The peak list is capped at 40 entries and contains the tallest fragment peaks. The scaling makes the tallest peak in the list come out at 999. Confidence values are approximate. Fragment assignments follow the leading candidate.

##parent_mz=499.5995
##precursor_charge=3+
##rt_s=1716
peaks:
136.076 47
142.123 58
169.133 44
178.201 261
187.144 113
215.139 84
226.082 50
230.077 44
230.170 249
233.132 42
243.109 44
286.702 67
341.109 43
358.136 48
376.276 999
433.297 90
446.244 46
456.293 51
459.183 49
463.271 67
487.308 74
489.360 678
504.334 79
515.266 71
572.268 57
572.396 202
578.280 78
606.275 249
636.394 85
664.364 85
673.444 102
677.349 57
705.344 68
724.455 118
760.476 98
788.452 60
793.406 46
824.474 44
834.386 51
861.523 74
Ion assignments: 376.276 -> y(1) +K(+229.16); 489.360 -> y(2) +I; 636.394 -> y(3) +M(+15.99); 824.474 -> y(5) +ST; 215.139 -> b(2) +LT; 572.268 -> b(5) +DNQ; 572.396 -> y(3)-CH4SO; 673.444 -> y(4)-CH4SO; 760.476 -> y(5)-CH4SO; 861.523 -> y(6)-CH4SO; 187.144 -> a(2); 230.077 -> internal DN; 243.109 -> internal NQ; 358.136 -> internal DNQ; 459.183 -> internal TDNQ; 230.170 -> cleaved tag
What it could be:
- LTDNQTSTM(+15.99)IK(+229.16) [0.99]
PTMs: oxidation on M9 and a TMT 6/10/11-plex tag on K11; Molecular formula: C59[13C]4H110N15[15N]O23S; Monoisotopic mass: 1495.7755 Da; Precursor error: +0.8 ppm; Bonds covered: 6 of 10; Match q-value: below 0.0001

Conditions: organism=Mus musculus. Experimental condition: run type: fraction series; material: liver; genotype: Hlcs floxed; time: 24 h fasted; tmt mix: eGFP-injected control and iCre-injected Hlcs liver knockout; fraction: 24. Protease: trypsin. Fragmentation was carried out by HCD, with Orbitrap Fusion Lumos as the instrument.